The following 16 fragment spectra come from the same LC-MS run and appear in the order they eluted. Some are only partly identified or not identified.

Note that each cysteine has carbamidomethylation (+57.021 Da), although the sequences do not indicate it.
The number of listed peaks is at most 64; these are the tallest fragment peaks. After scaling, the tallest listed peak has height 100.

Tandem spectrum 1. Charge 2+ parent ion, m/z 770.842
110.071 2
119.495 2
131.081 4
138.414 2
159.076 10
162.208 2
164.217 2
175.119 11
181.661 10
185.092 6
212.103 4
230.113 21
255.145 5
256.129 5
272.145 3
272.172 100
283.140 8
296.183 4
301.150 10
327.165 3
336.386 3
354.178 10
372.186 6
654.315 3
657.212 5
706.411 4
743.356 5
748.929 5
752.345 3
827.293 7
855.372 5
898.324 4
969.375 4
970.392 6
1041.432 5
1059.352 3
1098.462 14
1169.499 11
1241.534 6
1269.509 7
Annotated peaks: [(175.12, "y1"), (272.17, "y2"), (855.37, "y6"), (970.39, "y7"), (1041.43, "y8"), (1098.46, "y9"), (1169.50, "y10"), (159.08, "b2"), (230.11, "b3"), (301.15, "b4"), (372.19, "b5"), (1269.51, "b13"), (255.15, "y2-17"), (212.10, "b3-18"), (283.14, "b4-18"), (354.18, "b5-18"), (131.08, "a2"), (110.07, "imm(H)")]
Ranked matches:
- SAAAAAGADEW(ox)HDPR: 0.65
- something else: 0.35

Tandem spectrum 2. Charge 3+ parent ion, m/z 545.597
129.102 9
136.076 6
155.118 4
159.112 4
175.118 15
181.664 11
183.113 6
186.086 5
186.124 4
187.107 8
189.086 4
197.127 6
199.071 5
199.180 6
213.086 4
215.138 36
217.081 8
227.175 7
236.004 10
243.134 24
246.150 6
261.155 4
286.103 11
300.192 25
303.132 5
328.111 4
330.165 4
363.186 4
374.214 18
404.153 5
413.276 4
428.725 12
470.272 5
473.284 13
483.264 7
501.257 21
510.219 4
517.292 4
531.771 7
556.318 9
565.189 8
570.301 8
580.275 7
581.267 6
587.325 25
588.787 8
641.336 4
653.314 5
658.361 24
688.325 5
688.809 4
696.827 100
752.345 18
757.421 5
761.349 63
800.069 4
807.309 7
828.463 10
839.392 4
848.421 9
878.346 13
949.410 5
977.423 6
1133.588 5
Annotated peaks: [(175.12, "y1"), (374.21, "y3"), (473.28, "y4"), (587.33, "y5"), (658.36, "y6"), (757.42, "y7"), (828.46, "y8"), (531.77, "y10^2"), (588.79, "y11^2"), (653.31, "y12^2"), (696.83, "y13^2"), (761.35, "y14^2"), (243.13, "b2"), (330.17, "b3"), (807.31, "b7"), (878.35, "b8"), (977.42, "b9"), (570.30, "y5-17"), (641.34, "y6-17"), (580.28, "y11-17^2"), (688.33, "y13-17^2"), (752.35, "y14-18^2"), (215.14, "a2"), (186.09, "int(AN)"), (189.09, "int(ES-28)"), (199.07, "int(ES-18)"), (217.08, "int(ES)")]
Ranked matches:
- IESENPDAVANVQAR, carrying a sodium ion in place of a proton (+21.982 Da) at an undetermined site: 0.90
Organism: Mycobacterium tuberculosis

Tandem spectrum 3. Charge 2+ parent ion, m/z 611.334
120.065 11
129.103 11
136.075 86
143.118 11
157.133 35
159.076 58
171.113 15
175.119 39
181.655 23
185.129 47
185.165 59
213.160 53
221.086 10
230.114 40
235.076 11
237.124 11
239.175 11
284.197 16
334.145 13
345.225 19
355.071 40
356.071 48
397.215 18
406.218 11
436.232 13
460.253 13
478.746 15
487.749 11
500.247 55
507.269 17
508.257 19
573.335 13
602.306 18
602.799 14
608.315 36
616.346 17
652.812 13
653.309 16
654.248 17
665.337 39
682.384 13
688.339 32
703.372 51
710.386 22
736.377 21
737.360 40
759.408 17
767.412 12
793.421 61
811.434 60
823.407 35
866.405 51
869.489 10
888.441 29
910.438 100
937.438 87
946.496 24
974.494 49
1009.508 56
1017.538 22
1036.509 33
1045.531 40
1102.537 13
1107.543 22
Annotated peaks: [(175.12, "y1"), (436.23, "y3"), (507.27, "y4"), (608.32, "y5"), (665.34, "y6"), (736.38, "y7"), (823.41, "y8"), (910.44, "y9"), (1009.51, "y10"), (213.16, "b2"), (185.17, "a2"), (230.11, "int(AGT)")]
Ranked matches:
- VLVSSAGTAW(kyn)AR: 0.85
- something else: 0.15
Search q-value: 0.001 | Organism: Mycobacterium tuberculosis | Order not shown by the fragments: V1-L2, W10-A11

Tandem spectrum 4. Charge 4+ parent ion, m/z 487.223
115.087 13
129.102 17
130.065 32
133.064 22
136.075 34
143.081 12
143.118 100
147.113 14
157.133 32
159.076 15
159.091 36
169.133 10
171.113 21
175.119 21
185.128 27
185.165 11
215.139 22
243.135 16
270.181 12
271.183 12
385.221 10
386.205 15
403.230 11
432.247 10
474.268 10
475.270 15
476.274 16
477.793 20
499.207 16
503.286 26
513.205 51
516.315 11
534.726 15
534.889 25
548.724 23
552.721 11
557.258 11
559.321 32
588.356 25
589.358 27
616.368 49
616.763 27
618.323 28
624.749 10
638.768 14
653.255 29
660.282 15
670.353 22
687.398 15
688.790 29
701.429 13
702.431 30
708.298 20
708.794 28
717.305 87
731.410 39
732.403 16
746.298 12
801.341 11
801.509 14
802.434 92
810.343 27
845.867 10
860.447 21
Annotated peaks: [(147.11, "y1"), (403.23, "y3"), (559.32, "y5"), (616.76, "y11^2"), (660.28, "y12^2"), (688.79, "y13^2"), (717.31, "y14^2"), (810.34, "y15^2"), (845.87, "y16^2"), (185.13, "b2"), (129.10, "y1-18"), (385.22, "y3-18"), (386.21, "y3-17"), (670.35, "y6-17"), (708.30, "y14-18^2"), (708.79, "y14-17^2"), (801.34, "y15-18^2"), (157.13, "a2"), (136.08, "imm(Y)"), (159.09, "imm(W)")]
Ranked matches:
- LAAAWGGSGSEAYQGVQQK with a calcium ion in place of two protons (+37.947 Da) (unlocalised): 0.90
Organism: Mycobacterium tuberculosis

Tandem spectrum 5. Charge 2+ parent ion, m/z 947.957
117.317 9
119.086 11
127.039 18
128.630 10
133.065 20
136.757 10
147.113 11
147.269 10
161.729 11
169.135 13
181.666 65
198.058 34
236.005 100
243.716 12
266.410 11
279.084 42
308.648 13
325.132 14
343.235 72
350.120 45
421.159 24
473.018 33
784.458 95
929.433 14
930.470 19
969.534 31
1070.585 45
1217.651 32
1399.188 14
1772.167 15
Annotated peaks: [(147.11, "y1"), (343.24, "y3"), (784.46, "y8"), (969.53, "y10"), (1070.59, "y11"), (1217.65, "y12"), (279.08, "b2"), (350.12, "b3"), (421.16, "b4")]
Ranked matches:
- M(ox)MAAEQFTGQPGSTVPVK: 0.50
- MM(ox)AAEQFTGQPGSTVPVK: 0.45
These differ only in where the modification sits.
Organism: Mycobacterium tuberculosis

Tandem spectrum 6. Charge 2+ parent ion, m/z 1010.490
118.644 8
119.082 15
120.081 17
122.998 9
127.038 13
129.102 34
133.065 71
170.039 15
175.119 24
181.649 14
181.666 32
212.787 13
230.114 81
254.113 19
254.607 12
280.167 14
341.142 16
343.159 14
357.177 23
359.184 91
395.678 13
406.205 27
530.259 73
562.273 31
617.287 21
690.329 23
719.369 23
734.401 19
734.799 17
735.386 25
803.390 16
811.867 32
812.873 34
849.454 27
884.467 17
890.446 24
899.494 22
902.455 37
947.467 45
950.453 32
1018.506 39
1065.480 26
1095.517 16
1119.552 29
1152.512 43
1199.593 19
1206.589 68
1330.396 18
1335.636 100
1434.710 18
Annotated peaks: [(175.12, "y1"), (562.27, "y4"), (690.33, "y5"), (890.45, "y7"), (947.47, "y8"), (1018.51, "y9"), (1119.55, "y10"), (1206.59, "y11"), (1335.64, "y12"), (1434.71, "y13"), (230.11, "b2"), (359.18, "y2-18"), (343.16, "int(DQV)"), (357.18, "int(QID)")]
Ranked matches:
- TQIDQVESTAGSLQGQW(ox)R: 0.70
- something else: 0.30

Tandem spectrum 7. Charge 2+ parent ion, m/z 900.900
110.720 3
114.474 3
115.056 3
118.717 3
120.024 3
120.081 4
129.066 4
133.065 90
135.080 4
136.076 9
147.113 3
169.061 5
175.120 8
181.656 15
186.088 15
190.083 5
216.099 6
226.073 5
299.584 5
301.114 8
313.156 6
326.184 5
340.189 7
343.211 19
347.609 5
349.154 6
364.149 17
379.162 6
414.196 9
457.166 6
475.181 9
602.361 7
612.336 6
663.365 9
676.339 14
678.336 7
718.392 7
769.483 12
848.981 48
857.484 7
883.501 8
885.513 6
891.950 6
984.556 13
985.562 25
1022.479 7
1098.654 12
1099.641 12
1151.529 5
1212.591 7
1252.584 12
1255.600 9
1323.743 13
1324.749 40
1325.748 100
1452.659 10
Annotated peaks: [(147.11, "y1"), (1022.48, "y8"), (1151.53, "y9"), (1252.58, "y10"), (1452.66, "y12"), (186.09, "b2"), (349.15, "b3"), (676.34, "y5-17"), (169.06, "b2-17"), (136.08, "imm(Y)")]
Ranked matches:
- GQYAETEEEADQW(kyn)LK: 0.30
- something else: 0.70

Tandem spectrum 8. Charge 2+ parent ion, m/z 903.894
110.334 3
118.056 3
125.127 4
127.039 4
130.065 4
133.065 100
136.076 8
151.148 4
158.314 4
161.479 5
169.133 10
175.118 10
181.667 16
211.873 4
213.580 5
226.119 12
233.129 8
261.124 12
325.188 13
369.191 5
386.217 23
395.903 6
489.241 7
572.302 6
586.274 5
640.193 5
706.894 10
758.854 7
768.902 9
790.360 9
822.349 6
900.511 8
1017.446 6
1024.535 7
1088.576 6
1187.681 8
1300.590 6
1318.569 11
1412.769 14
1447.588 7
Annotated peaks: [(175.12, "y1"), (386.22, "y3"), (572.30, "y4"), (790.36, "y5"), (1318.57, "y11"), (1447.59, "y12"), (822.35, "y14^2"), (261.12, "b2"), (489.24, "b4"), (1017.45, "b10"), (369.19, "y3-17"), (233.13, "a2"), (136.08, "imm(Y)")]
Ranked matches:
- YPVEGGGNQDW(diox)WPNR: 0.85
- YPVEGGGNQDWW(diox)PNR: 0.05
These differ only in where the modification sits.
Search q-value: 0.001 | Organism: Mycobacterium tuberculosis | Order not shown by the fragments: G5-D10, P13-N14

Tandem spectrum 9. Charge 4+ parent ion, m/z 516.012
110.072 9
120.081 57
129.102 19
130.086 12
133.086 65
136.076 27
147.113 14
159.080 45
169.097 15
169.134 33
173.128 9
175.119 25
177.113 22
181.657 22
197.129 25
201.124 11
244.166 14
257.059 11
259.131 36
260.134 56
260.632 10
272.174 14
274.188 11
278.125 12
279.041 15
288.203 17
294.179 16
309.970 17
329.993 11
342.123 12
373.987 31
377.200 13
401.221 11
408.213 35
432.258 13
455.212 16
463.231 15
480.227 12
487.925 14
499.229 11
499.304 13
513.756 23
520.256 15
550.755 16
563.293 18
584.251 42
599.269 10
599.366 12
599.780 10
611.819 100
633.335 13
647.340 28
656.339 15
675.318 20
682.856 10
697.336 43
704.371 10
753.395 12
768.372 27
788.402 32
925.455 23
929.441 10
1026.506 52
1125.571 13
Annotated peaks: [(147.11, "y1"), (294.18, "y2"), (675.32, "y4"), (788.40, "y5"), (925.46, "y6"), (463.23, "y6^2"), (1026.51, "y7"), (513.76, "y7^2"), (1125.57, "y8"), (563.29, "y8^2"), (611.82, "y9^2"), (408.21, "y9^3"), (647.34, "y10^2"), (682.86, "y11^2"), (342.12, "b3"), (455.21, "b4"), (584.25, "b5"), (697.34, "b6"), (768.37, "b7"), (129.10, "y1-18"), (130.09, "y1-17"), (278.13, "b3-64"), (520.26, "b5-64"), (633.34, "b6-64"), (704.37, "b7-64"), (169.10, "int(AP)"), (169.13, "int(PV-28)"), (173.13, "int(VT-28)"), (197.13, "int(PV)"), (201.12, "int(VT)"), (110.07, "imm(H)"), (120.08, "imm(F)"), (136.08, "imm(Y)")]
Ranked matches:
- M(ox)GHIELAAPVTHIW(diox)YFK: 0.85
- something else: 0.15
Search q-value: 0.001 | Organism: Mycobacterium tuberculosis | Order not shown by the fragments: M1-H3, W14-Y15

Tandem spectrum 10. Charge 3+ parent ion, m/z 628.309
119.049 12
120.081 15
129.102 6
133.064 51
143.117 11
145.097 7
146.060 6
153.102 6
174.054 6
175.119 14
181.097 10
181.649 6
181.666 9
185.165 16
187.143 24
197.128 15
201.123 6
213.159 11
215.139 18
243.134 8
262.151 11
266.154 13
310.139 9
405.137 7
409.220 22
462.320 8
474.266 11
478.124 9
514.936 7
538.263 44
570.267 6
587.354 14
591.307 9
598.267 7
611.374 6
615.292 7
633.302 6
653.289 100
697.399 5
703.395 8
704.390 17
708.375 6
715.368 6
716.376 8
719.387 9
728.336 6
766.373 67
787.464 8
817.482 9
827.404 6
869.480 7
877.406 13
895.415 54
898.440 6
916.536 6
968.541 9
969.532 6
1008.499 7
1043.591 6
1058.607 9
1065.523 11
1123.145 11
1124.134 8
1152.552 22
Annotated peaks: [(175.12, "y1"), (262.15, "y2"), (409.22, "y3"), (538.26, "y4"), (653.29, "y5"), (766.37, "y6"), (895.42, "y7"), (1008.50, "y8"), (1065.52, "y9"), (1152.55, "y10"), (877.41, "y7-18"), (185.17, "int(IV-28)"), (187.14, "int(TI-28)"), (197.13, "int(TI-18)"), (213.16, "int(IV)"), (215.14, "int(TI)"), (243.13, "int(LE)"), (120.08, "imm(F)")]
Ranked matches:
- GGN(deam)WTIVSGLEIDEFSR with an M+2 precursor: 0.90
Organism: Mycobacterium tuberculosis | Order not shown by the fragments: G1-V7

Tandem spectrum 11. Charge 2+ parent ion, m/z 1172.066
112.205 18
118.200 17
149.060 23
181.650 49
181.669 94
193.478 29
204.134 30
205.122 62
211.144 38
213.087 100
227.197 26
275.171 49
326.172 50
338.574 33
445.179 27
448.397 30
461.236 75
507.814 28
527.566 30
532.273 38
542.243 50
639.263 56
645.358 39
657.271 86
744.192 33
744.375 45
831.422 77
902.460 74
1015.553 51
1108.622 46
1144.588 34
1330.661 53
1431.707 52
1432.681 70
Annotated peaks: [(204.13, "y2"), (275.17, "y3"), (461.24, "y5"), (532.27, "y6"), (645.36, "y7"), (831.42, "y9"), (902.46, "y10"), (1015.55, "y11"), (1144.59, "y12"), (1330.66, "y14"), (1431.71, "y15"), (326.17, "int(PDL)"), (542.24, "int(PDLTD)"), (657.27, "int(PDLTDD)")]
Ranked matches:
- AAPDLTDDLTDAELAADLAADAGK: 0.90
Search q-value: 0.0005 | Organism: Mycobacterium tuberculosis | Order not shown by the fragments: A1-L9, D11-A12, A16-D17, A20-D21, G23-K24

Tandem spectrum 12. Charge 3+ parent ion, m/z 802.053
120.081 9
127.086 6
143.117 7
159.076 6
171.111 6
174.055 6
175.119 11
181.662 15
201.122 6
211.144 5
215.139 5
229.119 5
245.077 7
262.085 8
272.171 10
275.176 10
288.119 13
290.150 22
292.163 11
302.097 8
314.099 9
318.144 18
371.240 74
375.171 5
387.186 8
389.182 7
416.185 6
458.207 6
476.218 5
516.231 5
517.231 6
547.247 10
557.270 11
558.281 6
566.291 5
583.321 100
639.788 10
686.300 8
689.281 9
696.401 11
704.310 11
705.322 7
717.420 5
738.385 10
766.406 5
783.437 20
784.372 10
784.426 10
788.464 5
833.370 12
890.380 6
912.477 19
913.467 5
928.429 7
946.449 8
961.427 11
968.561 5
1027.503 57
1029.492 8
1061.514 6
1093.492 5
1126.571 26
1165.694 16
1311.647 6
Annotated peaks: [(175.12, "y1"), (371.24, "y3"), (583.32, "y5"), (292.16, "y5^2"), (696.40, "y6"), (783.44, "y7"), (912.48, "y8"), (1027.50, "y9"), (1126.57, "y10"), (1311.65, "y12"), (318.14, "b2"), (389.18, "b3"), (476.22, "b4"), (833.37, "b7"), (946.45, "b8"), (1093.49, "b9"), (566.29, "y5-17"), (766.41, "y7-17"), (458.21, "b4-18"), (557.27, "b5-18"), (928.43, "b8-18"), (1029.49, "b9-64"), (290.15, "a2"), (143.12, "int(VA-28)"), (159.08, "int(AS)"), (171.11, "int(VA)"), (201.12, "int(SI)"), (211.14, "int(IP)"), (229.12, "int(VE)"), (245.08, "int(DE)"), (262.09, "int(M(ox)N)"), (375.17, "int(LM(ox)N)"), (387.19, "int(ASVE)")]
Ranked matches:
- W(diox)VASVEELM(ox)NAVDESIPDPVR: 0.90
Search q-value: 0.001 | Organism: Mycobacterium tuberculosis | Order not shown by the fragments: W1-V2, V5-E7, N10-A11, P17-D18, P19-V20

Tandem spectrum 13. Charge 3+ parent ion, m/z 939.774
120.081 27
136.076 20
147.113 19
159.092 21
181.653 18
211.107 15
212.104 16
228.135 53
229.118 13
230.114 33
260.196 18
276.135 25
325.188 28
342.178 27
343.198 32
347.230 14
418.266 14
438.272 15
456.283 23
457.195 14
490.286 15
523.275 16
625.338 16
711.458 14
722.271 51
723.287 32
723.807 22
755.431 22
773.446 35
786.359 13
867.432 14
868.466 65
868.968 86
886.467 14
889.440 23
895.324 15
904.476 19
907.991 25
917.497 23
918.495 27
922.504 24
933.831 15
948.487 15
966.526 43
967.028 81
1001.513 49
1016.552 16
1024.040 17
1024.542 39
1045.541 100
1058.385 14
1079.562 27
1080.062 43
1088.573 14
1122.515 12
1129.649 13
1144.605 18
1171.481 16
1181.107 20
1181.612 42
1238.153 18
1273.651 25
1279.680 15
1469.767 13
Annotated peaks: [(147.11, "y1"), (260.20, "y2"), (490.29, "y4"), (948.49, "y8"), (1045.54, "y9"), (523.28, "y9^2"), (1144.61, "y10"), (1273.65, "y11"), (228.14, "b2"), (342.18, "b3"), (722.27, "b6"), (211.11, "b2-17"), (457.20, "int(PTEE)"), (120.08, "imm(F)"), (136.08, "imm(Y)")]
Ranked matches:
- VQNLDVGDYIFQVEVPTEEVTEIK with an iron(III) ion in place of three protons (+52.911 Da) (unlocalised): 0.40
- something else: 0.60

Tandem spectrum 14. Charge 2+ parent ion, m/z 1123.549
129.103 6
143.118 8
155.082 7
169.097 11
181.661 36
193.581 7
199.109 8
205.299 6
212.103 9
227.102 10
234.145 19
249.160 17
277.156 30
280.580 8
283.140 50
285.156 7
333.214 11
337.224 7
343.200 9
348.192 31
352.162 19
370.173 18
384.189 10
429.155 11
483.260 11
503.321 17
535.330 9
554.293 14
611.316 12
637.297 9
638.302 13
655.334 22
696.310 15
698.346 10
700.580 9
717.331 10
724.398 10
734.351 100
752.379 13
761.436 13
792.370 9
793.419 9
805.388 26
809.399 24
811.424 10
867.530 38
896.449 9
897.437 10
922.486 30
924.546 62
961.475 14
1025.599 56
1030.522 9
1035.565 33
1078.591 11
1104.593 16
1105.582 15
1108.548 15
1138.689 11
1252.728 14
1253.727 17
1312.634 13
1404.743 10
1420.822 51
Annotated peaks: [(637.30, "y5"), (734.35, "y6"), (805.39, "y7"), (961.48, "y9"), (1108.55, "y10"), (1312.63, "y12"), (277.16, "b2"), (348.19, "b3"), (129.10, "y1-18"), (249.16, "a2"), (285.16, "int(AVN)"), (370.17, "int(PGTN)")]
Ranked matches:
- LYAVNPEFGFFGVAPGTNW(diox)K: 0.35
- something else: 0.65

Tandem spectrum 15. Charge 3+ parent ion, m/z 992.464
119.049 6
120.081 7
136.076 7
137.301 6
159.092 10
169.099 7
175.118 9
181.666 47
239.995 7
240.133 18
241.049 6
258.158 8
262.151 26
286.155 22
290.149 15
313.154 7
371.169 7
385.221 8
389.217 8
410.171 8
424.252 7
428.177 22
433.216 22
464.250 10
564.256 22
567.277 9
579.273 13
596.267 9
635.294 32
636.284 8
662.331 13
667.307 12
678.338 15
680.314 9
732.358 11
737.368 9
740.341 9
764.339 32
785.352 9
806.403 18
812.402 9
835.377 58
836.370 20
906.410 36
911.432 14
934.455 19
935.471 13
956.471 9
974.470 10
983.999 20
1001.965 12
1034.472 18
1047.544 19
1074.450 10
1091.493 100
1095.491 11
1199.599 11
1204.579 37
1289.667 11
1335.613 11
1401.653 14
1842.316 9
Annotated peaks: [(175.12, "y1"), (262.15, "y2"), (433.22, "y4"), (564.26, "y5"), (635.29, "y6"), (764.34, "y7"), (835.38, "y8"), (906.41, "y9"), (1034.47, "y10"), (1091.49, "y11"), (1204.58, "y12"), (1335.61, "y13"), (290.15, "b2"), (389.22, "b3"), (662.33, "b5"), (974.47, "b8"), (1199.60, "b11"), (1401.65, "b13"), (1074.45, "y11-17"), (836.37, "y17-18^2"), (956.47, "b8-18"), (169.10, "int(PA)"), (240.13, "int(PAA)"), (258.16, "int(VW-28)"), (286.16, "int(VW)"), (313.15, "int(PTN)"), (371.17, "int(WSP)"), (428.18, "int(PGASD)"), (159.09, "imm(W)")]
Ranked matches:
- VW(kyn)VWSPTNPGASDPAAMIGQAAEAMGNSR: 0.45
- VWVW(kyn)SPTNPGASDPAAMIGQAAEAMGNSR: 0.45
- something else: 0.10
These differ only in where the modification sits.
Organism: Mycobacterium tuberculosis

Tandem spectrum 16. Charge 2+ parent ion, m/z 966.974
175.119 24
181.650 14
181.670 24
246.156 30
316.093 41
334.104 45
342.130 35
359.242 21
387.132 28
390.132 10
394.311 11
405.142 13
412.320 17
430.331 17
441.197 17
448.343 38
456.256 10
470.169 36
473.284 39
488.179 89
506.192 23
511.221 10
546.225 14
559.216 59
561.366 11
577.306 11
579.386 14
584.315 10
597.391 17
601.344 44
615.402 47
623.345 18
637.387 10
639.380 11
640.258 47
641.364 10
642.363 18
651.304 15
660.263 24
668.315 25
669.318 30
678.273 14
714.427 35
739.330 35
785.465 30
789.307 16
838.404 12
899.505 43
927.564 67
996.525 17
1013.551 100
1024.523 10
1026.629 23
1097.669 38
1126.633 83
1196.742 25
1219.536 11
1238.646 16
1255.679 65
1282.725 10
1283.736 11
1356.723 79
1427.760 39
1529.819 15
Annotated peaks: [(175.12, "y1"), (246.16, "y2"), (359.24, "y3"), (473.28, "y4"), (601.34, "y5"), (714.43, "y6"), (785.47, "y7"), (899.51, "y8"), (1013.55, "y9"), (1126.63, "y10"), (1255.68, "y11"), (1356.72, "y12"), (1427.76, "y13"), (334.10, "b2"), (405.14, "b3"), (506.19, "b4"), (678.27, "b6"), (1219.54, "b11"), (456.26, "y4-17"), (584.32, "y5-17"), (996.53, "y9-17"), (1238.65, "y11-17"), (316.09, "b2-18"), (387.13, "b3-18"), (488.18, "b4-18"), (559.22, "b5-18"), (660.26, "b6-18"), (789.31, "b7-18")]
Ranked matches:
- W(diox)DATATELNNALQNLAR: 0.85
- something else: 0.15
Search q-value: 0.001 | Organism: Mycobacterium tuberculosis | Order not shown by the fragments: W1-D2

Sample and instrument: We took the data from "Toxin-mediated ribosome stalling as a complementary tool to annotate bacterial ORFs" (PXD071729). Organism of origin: Mycobacterium tuberculosis H37Rv. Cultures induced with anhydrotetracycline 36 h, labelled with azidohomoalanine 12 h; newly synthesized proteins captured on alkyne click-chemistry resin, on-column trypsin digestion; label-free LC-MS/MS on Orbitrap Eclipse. Digested with trypsin. Data were collected on Orbitrap Eclipse.